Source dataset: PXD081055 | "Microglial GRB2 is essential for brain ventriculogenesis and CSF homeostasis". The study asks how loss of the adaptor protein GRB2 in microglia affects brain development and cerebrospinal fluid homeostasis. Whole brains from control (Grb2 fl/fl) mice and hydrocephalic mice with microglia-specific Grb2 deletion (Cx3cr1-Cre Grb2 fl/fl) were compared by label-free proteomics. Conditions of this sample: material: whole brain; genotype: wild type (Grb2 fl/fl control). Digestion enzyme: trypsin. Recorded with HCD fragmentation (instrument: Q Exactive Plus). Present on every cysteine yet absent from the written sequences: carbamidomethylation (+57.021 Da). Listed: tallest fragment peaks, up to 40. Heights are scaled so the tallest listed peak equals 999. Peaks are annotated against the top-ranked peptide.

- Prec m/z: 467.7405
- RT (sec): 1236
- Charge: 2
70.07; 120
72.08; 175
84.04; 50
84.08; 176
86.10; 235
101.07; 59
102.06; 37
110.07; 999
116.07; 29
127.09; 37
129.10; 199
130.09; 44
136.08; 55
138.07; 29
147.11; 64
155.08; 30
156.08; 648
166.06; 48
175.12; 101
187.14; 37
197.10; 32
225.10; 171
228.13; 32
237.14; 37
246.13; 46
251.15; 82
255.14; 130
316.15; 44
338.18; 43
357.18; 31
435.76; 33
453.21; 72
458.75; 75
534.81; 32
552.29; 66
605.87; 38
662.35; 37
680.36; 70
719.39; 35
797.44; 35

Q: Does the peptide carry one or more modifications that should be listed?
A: No, nothing to report.

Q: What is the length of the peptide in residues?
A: It contains 8 residues.

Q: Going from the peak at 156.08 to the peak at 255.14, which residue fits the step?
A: Spacing 99.06 -> valine (V), residue mass 99.07.

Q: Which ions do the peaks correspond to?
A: V immonium = 72.08, E-H2O immonium = 84.04, Q immonium = 101.07, E immonium = 102.06, H immonium = 110.07, y(1)-H2O = 138.07, y(1) = 156.08, a(2) = 197.10, b(2) = 225.10, int VQ = 228.13, y(2)-H2O = 237.14, y(2) = 255.14, int SVE = 316.15, int EVQ = 357.18, b(4) = 453.21

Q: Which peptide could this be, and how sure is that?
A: HSVEVQVH (95%)

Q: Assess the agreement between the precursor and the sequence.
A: With a calculated m/z of 467.7407, the error comes to -0.4 ppm.

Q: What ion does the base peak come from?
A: The signal at m/z 110.07 is annotated H immonium: the immonium ion of histidine.

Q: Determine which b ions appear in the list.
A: b2 and b4.